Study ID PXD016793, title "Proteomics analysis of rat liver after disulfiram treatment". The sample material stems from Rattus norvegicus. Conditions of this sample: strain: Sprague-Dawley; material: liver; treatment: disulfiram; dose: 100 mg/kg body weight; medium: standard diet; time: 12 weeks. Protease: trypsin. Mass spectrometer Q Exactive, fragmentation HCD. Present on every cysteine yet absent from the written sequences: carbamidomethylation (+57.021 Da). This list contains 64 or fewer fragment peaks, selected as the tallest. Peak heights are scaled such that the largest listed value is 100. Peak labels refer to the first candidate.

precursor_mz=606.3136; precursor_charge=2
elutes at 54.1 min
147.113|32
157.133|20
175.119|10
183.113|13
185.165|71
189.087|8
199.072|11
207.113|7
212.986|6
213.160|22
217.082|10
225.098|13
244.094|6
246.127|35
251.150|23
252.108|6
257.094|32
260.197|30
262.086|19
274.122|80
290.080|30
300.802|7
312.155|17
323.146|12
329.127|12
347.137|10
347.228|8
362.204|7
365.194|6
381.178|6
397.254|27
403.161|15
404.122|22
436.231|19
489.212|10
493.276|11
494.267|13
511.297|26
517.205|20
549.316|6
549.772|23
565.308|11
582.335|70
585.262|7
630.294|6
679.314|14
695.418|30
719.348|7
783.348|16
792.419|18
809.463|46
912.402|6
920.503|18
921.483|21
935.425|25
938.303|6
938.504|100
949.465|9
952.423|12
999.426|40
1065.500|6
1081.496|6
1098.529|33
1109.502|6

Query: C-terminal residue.
K = lysine.

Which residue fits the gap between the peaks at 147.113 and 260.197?
That is a gap of 113.084, so it matches leucine or isoleucine (L/I) (residue mass 113.084).

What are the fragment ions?
147.11 (y1 +K), 260.20 (y2 +L), 397.25 (y3 +H), 511.30 (y4 +N), 582.34 (y5 +A), 695.42 (y6 +I), 809.46 (y7 +N), 938.50 (y8 +E), 1098.53 (y9 +C), 549.77 (y9^2), 274.12 (b2 +LC), 403.16 (b3 +E), 517.21 (b4 +N), 630.29 (b5 +I), 952.42 (b8 +ANH), 1065.50 (b9 +L), 494.27 (y4-17), 565.31 (y5-17), 920.50 (y8-18), 921.48 (y8-17), 1081.50 (y9-17), 246.13 (a2), 489.21 (a4), 244.09 (EN internal), 251.15 (HL internal), 252.11 (NH internal), 262.09 (CE-28 internal), 290.08 (CE internal), 323.15 (ANH internal), 365.19 (NHL internal), 404.12 (CEN internal), 436.23 (IANH internal)

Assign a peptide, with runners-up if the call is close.
LCENIANHLK
Reliability: high, 99%
Not ruled out: -
Apparently also in the isolation window: LVSESSDIM(ox)SK, charge 2, m/z 606.29; its peaks: 213.16 (b2), 381.18 (y3), 783.35 (y7), 912.40 (y8), 999.43 (y9)